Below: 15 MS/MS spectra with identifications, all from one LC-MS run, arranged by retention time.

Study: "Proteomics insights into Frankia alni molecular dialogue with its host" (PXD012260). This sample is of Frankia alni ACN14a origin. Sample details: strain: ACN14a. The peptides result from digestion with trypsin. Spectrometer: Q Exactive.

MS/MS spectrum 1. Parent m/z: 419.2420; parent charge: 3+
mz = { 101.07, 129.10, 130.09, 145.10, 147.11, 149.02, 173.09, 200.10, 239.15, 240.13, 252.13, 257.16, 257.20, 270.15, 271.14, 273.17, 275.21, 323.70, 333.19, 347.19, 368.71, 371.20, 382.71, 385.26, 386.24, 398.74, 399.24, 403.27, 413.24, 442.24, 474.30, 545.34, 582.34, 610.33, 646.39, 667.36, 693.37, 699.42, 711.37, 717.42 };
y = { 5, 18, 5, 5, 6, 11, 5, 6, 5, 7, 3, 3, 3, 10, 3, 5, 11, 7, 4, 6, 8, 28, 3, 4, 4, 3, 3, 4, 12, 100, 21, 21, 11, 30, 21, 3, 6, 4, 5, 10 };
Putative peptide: RVDAPATAAQKK
Est. probability: 99%
Species: Frankia alni
Fragment matches: 101.07 [immonium Q], 129.10 [y1-H2O], 130.09 [y1-NH3], 145.10 [internal AT-CO], 147.11 [y1], 173.09 [internal AT], 200.10 [internal AQ], 239.15 [b2-NH3], 240.13 [internal APA], 257.16 [internal QK], 257.20 [y2-H2O], 270.15 [b5 2+], 271.14 [internal AAQ], 273.17 [y5 2+], 275.21 [y2], 323.70 [y6 2+], 347.19 [b7-H2O 2+], 371.20 [b3], 382.71 [b8-H2O 2+], 385.26 [y3-H2O], 386.24 [y3-NH3], 398.74 [y8-H2O 2+], 399.24 [internal AAQK], 403.27 [y3], 413.24 [p-H2O 3+], 442.24 [b4], 474.30 [y4], 545.34 [y5], 582.34 [a6], 610.33 [b6], 646.39 [y6], 693.37 [b7-H2O], 699.42 [y7-H2O], 711.37 [b7], 717.42 [y7]

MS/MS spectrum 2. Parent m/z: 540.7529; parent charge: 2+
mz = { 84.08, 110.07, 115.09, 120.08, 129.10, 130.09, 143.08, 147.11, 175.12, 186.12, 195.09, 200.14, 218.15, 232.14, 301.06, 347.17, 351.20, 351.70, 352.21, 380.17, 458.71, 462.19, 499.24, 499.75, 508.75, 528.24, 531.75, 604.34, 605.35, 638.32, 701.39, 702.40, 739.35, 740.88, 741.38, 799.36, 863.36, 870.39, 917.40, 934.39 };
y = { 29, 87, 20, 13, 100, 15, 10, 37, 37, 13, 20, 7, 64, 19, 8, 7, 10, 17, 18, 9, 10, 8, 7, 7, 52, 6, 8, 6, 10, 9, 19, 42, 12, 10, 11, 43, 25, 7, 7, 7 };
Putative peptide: ERM(ox)EVSDAK
Est. probability: 90%
Species: Frankia alni
Fragment matches: 84.08 [immonium K-NH3], 129.10 [y1-H2O], 130.09 [y1-NH3], 147.11 [y1], 200.14 [y2-H2O], 218.15 [y2], 508.75 [p-CH4SO 2+], 531.75 [p-H2O 2+], 799.36 [b7-CH4SO], 863.36 [b7], 870.39 [b8-CH4SO], 934.39 [b8]

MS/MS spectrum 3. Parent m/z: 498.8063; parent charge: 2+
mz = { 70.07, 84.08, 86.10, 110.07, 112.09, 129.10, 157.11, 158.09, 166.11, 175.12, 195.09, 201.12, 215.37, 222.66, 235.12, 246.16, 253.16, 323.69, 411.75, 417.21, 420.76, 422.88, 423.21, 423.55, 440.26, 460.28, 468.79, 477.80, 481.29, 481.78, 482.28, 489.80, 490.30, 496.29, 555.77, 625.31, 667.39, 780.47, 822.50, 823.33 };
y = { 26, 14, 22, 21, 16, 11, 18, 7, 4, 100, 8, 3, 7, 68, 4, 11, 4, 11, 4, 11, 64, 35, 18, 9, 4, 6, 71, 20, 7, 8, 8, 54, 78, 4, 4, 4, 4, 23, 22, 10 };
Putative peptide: RLPEAVRR
Est. probability: 90%
Species: Frankia alni
Fragment matches: 70.07 [immonium P], 86.10 [immonium L/I], 112.09 [immonium R-NH3], 157.11 [y1-H2O], 158.09 [y1-NH3], 175.12 [y1], 253.16 [b2-NH3], 411.75 [b7 2+], 420.76 [y7 2+], 489.80 [p-H2O 2+], 490.30 [p-NH3 2+], 496.29 [b4], 822.50 [b7]

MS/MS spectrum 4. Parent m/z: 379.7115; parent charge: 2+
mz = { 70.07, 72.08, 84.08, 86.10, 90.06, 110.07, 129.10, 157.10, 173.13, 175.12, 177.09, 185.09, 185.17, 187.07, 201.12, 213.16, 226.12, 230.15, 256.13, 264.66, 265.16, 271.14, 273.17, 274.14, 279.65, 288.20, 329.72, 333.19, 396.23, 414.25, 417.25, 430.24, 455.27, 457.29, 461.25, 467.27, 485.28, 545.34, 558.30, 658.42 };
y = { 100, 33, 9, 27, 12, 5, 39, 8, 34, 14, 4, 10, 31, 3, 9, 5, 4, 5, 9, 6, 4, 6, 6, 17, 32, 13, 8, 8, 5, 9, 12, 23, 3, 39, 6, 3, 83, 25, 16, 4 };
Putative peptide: RAVSAPSA
Est. probability: 99%
Species: Frankia alni
Fragment matches: 70.07 [immonium P], 72.08 [immonium V], 90.06 [y1], 177.09 [y2], 256.13 [y3-H2O], 274.14 [y3], 396.23 [b4-H2O], 414.25 [b4], 457.29 [a5], 467.27 [b5-H2O], 485.28 [b5]

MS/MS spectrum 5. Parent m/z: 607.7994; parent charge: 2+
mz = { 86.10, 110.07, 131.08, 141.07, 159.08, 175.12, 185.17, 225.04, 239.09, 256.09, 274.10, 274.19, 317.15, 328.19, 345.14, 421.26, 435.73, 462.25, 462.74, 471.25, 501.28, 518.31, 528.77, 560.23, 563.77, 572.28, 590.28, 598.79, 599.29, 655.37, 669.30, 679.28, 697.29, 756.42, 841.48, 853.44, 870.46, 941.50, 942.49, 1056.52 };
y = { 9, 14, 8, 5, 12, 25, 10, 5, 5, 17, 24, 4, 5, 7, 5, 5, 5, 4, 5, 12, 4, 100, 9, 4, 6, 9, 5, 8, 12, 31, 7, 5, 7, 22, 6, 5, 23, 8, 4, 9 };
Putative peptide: ASDANTHPFVR
Est. probability: 99%
Species: Frankia alni
Fragment matches: 110.07 [immonium H], 131.08 [a2], 141.07 [b2-H2O], 159.08 [b2], 175.12 [y1], 256.09 [b3-H2O], 274.10 [b3], 274.19 [y2], 317.15 [a4], 328.19 [y5 2+], 345.14 [b4], 421.26 [y3], 435.73 [y7 2+], 462.25 [y8-H2O 2+], 462.74 [y8-NH3 2+], 471.25 [y8 2+], 501.28 [y4-NH3], 518.31 [y4], 528.77 [y9 2+], 560.23 [b6], 563.77 [y10-NH3 2+], 572.28 [y10 2+], 598.79 [p-H2O 2+], 599.29 [p-NH3 2+], 655.37 [y5], 669.30 [a7], 679.28 [b7-H2O], 697.29 [b7], 756.42 [y6], 853.44 [y7-NH3], 870.46 [y7], 941.50 [y8], 1056.52 [y9]

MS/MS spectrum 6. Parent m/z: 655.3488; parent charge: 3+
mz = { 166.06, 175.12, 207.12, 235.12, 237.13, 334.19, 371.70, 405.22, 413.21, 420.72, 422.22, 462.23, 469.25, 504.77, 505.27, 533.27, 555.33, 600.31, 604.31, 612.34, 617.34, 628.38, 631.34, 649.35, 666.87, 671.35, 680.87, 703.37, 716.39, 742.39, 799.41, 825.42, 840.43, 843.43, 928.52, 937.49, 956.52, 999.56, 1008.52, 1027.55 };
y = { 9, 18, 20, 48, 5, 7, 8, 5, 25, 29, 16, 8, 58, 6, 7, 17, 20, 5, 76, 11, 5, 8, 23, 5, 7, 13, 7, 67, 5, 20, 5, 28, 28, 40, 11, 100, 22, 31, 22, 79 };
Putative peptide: ERVSGAAATLAPHVAAASER
Est. probability: 99%
Species: Frankia alni
Fragment matches: 175.12 [y1], 207.12 [internal PH-CO], 235.12 [internal PH], 237.13 [internal HV], 334.19 [internal PHV], 371.70 [b8 2+], 405.22 [internal APHV], 413.21 [b9-H2O 2+], 420.72 [y8 2+], 422.22 [b9 2+], 462.23 [y4], 469.25 [y9 2+], 504.77 [y10 2+], 505.27 [b11-H2O 2+], 533.27 [y5], 600.31 [b6], 604.31 [y6], 612.34 [y19 3+], 631.34 [b13 2+], 649.35 [p-H2O 3+], 671.35 [b7], 680.87 [b14 2+], 703.37 [y7], 716.39 [b15 2+], 742.39 [b8], 825.42 [b9-H2O], 840.43 [y8], 843.43 [b9], 928.52 [a10], 937.49 [y9], 956.52 [b10], 999.56 [a11], 1008.52 [y10], 1027.55 [b11]

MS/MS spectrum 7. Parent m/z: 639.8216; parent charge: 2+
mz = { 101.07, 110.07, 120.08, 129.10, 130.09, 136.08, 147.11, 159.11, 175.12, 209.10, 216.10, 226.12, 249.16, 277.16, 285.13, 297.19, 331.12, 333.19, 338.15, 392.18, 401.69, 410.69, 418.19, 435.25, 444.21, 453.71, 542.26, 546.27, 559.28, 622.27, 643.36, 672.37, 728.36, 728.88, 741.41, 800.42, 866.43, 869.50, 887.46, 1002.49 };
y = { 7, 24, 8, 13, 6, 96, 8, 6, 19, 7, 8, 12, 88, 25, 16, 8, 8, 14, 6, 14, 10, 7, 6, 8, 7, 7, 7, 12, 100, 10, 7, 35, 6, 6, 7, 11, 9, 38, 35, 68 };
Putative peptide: YLDSQLPETGR
Est. probability: 99%
Species: Frankia alni
Fragment matches: 101.07 [immonium Q], 136.08 [immonium Y], 175.12 [y1], 216.10 [internal SQ], 249.16 [a2], 277.16 [b2], 331.12 [internal DSQ], 333.19 [y3], 392.18 [b3], 542.26 [y5-NH3], 559.28 [y5], 672.37 [y6], 800.42 [y7], 887.46 [y8], 1002.49 [y9]

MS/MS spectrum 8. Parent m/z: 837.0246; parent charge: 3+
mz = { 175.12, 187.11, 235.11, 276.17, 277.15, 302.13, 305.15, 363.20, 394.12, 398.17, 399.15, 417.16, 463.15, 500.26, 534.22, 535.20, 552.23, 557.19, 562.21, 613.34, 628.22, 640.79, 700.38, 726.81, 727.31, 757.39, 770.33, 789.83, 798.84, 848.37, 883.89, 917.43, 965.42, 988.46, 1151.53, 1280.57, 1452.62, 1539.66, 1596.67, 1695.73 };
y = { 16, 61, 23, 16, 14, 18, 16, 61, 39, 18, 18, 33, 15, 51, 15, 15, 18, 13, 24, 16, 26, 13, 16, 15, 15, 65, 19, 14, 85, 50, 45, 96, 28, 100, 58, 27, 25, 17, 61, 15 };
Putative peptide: SVDDYYAVGSGDEYAC(cam)GSLHSTR
Est. probability: 99%
Species: Frankia alni
Fragment matches: 175.12 [y1], 187.11 [b2], 235.11 [internal YA], 276.17 [y2], 302.13 [b3], 363.20 [y3], 394.12 [internal DDY], 398.17 [internal YYA], 399.15 [b4-H2O], 417.16 [b4], 500.26 [y4], 557.19 [internal DDYY], 562.21 [b5-H2O], 613.34 [y5], 640.79 [y11 2+], 700.38 [y6], 726.81 [y13 2+], 757.39 [y7], 770.33 [y14 2+], 789.83 [y15-H2O 2+], 798.84 [y15 2+], 848.37 [y16 2+], 883.89 [y17 2+], 917.43 [y8], 965.42 [y18 2+], 988.46 [y9], 1151.53 [y10], 1280.57 [y11], 1452.62 [y13], 1539.66 [y14], 1596.67 [y15], 1695.73 [y16]

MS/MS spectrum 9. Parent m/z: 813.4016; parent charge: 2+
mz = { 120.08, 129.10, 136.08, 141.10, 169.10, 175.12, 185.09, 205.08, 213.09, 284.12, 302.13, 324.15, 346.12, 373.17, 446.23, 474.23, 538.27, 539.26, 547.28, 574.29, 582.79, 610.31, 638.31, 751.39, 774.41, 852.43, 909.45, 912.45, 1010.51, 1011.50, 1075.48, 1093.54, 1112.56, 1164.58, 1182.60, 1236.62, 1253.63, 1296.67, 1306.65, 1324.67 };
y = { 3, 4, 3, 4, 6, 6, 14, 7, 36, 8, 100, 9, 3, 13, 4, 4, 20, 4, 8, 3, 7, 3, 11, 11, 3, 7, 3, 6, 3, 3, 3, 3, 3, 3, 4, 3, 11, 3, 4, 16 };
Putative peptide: HWSQVLTGTTAAAPDA
Est. probability: 99%
Species: Frankia alni
Fragment matches: 141.10 [internal AP-CO], 169.10 [internal AP], 185.09 [internal PD-CO], 205.08 [y2], 213.09 [internal PD], 284.12 [y3-H2O], 302.13 [y3], 324.15 [b2], 373.17 [y4], 446.23 [b8-H2O 2+], 547.28 [b10-H2O 2+], 582.79 [b11-H2O 2+], 610.31 [a5], 638.31 [b5], 751.39 [b6], 852.43 [b7], 909.45 [b8], 1010.51 [b9], 1093.54 [b10-H2O], 1164.58 [b11-H2O], 1182.60 [b11], 1253.63 [b12], 1296.67 [a13], 1306.65 [b13-H2O], 1324.67 [b13]

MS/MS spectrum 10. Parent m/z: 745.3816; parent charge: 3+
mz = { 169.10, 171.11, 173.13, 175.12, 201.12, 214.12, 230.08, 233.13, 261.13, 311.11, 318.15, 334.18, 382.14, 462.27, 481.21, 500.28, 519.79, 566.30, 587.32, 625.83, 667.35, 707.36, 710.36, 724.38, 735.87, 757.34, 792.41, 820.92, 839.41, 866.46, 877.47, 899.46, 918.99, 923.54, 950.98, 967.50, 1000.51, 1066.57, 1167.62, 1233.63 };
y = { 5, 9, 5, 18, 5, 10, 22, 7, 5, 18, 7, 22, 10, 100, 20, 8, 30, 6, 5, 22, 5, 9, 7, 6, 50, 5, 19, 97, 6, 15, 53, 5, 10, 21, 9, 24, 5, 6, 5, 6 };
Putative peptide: VAYM(ox)IGLGYPDDGPLRPVER
Est. probability: 99%
Species: Frankia alni
Fragment matches: 171.11 [b2], 175.12 [y1], 233.13 [internal M(ox)I-CO], 261.13 [internal M(ox)I], 311.11 [internal YM(ox)], 318.15 [internal M(ox)IG], 334.18 [b3], 382.14 [internal AYM(ox)], 462.27 [y8 2+], 481.21 [b4], 500.28 [y4], 519.79 [y9 2+], 587.32 [b6-CH4SO], 625.83 [y11 2+], 707.36 [y12 2+], 735.87 [y13 2+], 792.41 [y14 2+], 820.92 [y15 2+], 877.47 [y16 2+], 918.99 [y17-CH4SO 2+], 923.54 [y8], 950.98 [y17 2+], 1233.63 [y11-NH3]

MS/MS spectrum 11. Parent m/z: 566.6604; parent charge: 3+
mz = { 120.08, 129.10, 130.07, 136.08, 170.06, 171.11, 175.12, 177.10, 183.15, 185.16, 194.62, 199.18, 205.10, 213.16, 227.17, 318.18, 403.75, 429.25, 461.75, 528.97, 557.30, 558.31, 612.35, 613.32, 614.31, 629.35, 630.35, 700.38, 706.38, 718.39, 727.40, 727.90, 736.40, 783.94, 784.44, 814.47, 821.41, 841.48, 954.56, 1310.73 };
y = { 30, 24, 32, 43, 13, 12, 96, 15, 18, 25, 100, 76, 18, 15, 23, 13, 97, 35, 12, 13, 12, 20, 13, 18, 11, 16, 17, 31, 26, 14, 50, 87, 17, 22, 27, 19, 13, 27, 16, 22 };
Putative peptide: LLTEIRDLLAGDGRR
Est. probability: 90%
Species: Frankia alni
Fragment matches: 175.12 [y1], 194.62 [y3 2+], 199.18 [a2], 227.17 [b2], 429.25 [y8 2+], 528.97 [y14 3+], 612.35 [y11-H2O 2+], 613.32 [y6-H2O], 614.31 [y6-NH3], 727.40 [y13-H2O 2+], 727.90 [y13-NH3 2+], 736.40 [y13 2+], 783.94 [y14-H2O 2+], 784.44 [y14-NH3 2+], 841.48 [b7], 954.56 [b8], 1310.73 [b12]

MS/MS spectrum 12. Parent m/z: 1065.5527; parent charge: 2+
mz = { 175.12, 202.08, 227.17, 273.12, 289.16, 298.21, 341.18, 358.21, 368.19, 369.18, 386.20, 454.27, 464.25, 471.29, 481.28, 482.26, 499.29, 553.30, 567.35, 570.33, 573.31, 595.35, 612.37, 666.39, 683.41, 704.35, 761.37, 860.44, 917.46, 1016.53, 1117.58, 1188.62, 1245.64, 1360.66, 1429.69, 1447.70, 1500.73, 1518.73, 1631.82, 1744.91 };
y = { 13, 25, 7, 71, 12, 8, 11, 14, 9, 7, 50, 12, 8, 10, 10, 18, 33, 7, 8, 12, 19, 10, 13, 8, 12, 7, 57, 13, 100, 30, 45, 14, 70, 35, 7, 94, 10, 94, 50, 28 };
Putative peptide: SNAILLASDGATVGVGMGQVNR
Est. probability: 99%
Species: Frankia alni
Fragment matches: 175.12 [y1], 202.08 [b2], 227.17 [internal IL], 273.12 [b3], 289.16 [y2], 298.21 [internal AIL], 358.21 [a4], 368.19 [b4-H2O], 369.18 [b4-NH3], 386.20 [b4], 471.29 [a5], 481.28 [b5-H2O], 482.26 [b5-NH3], 499.29 [b5], 573.31 [y5], 595.35 [b6-NH3], 612.37 [b6], 666.39 [b7-NH3], 683.41 [b7], 704.35 [y6], 761.37 [y7], 860.44 [y8], 917.46 [y9], 1016.53 [y10], 1117.58 [y11], 1188.62 [y12], 1245.64 [y13], 1360.66 [y14], 1429.69 [y15-H2O], 1447.70 [y15], 1500.73 [y16-H2O], 1518.73 [y16], 1631.82 [y17], 1744.91 [y18]

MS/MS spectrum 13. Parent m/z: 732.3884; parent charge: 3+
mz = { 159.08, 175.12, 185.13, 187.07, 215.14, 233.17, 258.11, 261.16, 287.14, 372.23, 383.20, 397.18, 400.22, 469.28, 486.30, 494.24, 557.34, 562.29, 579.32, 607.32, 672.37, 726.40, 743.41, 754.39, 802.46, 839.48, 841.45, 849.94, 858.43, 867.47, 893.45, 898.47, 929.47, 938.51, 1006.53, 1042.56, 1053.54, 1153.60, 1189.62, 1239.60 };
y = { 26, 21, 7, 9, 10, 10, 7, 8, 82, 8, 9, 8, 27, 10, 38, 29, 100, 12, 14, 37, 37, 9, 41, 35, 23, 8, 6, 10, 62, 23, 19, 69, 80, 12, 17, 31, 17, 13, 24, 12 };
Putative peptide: SAQLPPGGGQIFIADADAPTLR
Est. probability: 99%
Species: Frankia alni
Fragment matches: 159.08 [b2], 175.12 [y1], 185.13 [internal IA], 187.07 [internal AD], 215.14 [internal TL], 233.17 [internal IF-CO], 258.11 [internal ADA], 261.16 [internal IF], 287.14 [b3], 372.23 [y3-NH3], 397.18 [internal PGGGQ], 400.22 [b4], 469.28 [y4-NH3], 486.30 [y4], 494.24 [internal PPGGGQ], 557.34 [y5], 672.37 [y6], 743.41 [y7], 849.94 [y17 2+], 858.43 [y8], 893.45 [b10], 898.47 [y18 2+], 929.47 [y9], 1006.53 [b11], 1042.56 [y10], 1153.60 [b12], 1189.62 [y11]

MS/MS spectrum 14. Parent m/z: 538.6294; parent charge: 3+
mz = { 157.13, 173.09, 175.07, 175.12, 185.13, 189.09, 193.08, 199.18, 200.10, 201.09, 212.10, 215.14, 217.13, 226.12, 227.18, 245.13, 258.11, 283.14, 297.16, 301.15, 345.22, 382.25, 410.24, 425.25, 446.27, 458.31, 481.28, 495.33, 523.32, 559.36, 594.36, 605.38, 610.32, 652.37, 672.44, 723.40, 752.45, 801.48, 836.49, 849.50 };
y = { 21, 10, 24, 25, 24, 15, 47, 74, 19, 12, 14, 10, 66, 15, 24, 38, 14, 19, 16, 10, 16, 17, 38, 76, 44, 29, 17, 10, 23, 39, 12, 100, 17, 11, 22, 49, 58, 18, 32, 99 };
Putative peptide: IAGPALAELLAQTATSS
Est. probability: 90%
Species: Frankia alni
Fragment matches: 157.13 [a2], 175.07 [y2-H2O], 185.13 [b2], 193.08 [y2], 226.12 [internal AGP], 283.14 [internal AQT-H2O], 297.16 [internal AGPA], 301.15 [internal AQT], 382.25 [a5], 410.24 [b5], 495.33 [a6], 523.32 [b6], 594.36 [b7], 723.40 [b8], 836.49 [b9]
Probable co-eluting peptide: EKVLDLLELITGLR [z=3] - 175.12 [y1], 345.22 [y3], 446.27 [y4], 559.36 [y5], 672.44 [y6], 801.48 [y7]

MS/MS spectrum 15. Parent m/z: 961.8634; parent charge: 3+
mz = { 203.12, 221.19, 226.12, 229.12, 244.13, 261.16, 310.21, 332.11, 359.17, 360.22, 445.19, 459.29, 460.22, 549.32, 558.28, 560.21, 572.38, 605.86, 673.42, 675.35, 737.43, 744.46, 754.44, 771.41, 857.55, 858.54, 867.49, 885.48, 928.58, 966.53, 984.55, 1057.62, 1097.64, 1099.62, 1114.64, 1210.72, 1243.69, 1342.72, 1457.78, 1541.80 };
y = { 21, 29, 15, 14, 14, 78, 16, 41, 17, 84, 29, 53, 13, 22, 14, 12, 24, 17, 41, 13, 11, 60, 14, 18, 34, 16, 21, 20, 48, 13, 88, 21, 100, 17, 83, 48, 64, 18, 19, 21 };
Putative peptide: VMQTSKPLVIISEDVEGEALATLVVNK
Est. probability: 99%
Fragment matches: 203.12 [a2], 229.12 [internal VE], 244.13 [y2-NH3], 261.16 [y2], 310.21 [internal PLV], 332.11 [internal SED], 359.17 [b3], 360.22 [y3], 445.19 [internal ISED], 459.29 [y4], 460.22 [b4], 549.32 [b10 2+], 572.38 [y5], 605.86 [b11 2+], 673.42 [y6], 675.35 [b6], 744.46 [y7], 771.41 [b14 2+], 857.55 [y8], 885.48 [b8], 928.58 [y9], 966.53 [b9-H2O], 984.55 [b9], 1057.62 [y10], 1097.64 [b10], 1114.64 [y11], 1210.72 [b11], 1243.69 [y12], 1457.78 [y14], 1541.80 [b14]